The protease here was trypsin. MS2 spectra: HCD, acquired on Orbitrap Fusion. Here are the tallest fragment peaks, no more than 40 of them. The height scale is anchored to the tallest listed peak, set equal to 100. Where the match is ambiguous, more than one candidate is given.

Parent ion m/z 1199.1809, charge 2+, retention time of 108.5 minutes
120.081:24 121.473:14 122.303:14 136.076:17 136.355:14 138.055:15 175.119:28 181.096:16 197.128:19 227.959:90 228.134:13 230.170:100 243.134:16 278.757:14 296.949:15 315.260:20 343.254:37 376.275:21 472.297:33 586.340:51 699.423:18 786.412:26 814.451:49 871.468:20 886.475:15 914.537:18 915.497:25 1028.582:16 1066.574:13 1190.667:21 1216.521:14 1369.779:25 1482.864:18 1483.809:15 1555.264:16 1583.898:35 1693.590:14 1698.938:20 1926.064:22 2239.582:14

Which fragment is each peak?
175.119 [y1]; 914.537 [y8]; 1369.779 [y12]; 1482.864 [y13]; 1583.898 [y14]; 1698.938 [y15]; 1926.064 [y17]; 343.254 [b1]; 472.297 [b2]; 586.340 [b3]; 699.423 [b4]; 814.451 [b5]; 915.497 [b6]; 1028.582 [b7]; 1483.809 [b11]; 315.260 [a1]; 1190.667 [precursor-NH3++]; 228.134 [int NL]; 243.134 [int LE]; 230.170 [intact tag]

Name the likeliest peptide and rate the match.
[TMT6plex]-IENLDTLVNLEILSLQANR
Confidence in the match: firm, 99%
Also possible: nothing close

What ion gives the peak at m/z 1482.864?
Assignment for m/z 1482.864: y13, i.e. the last 13 residues (LVNLEILSLQANR), charge 1+.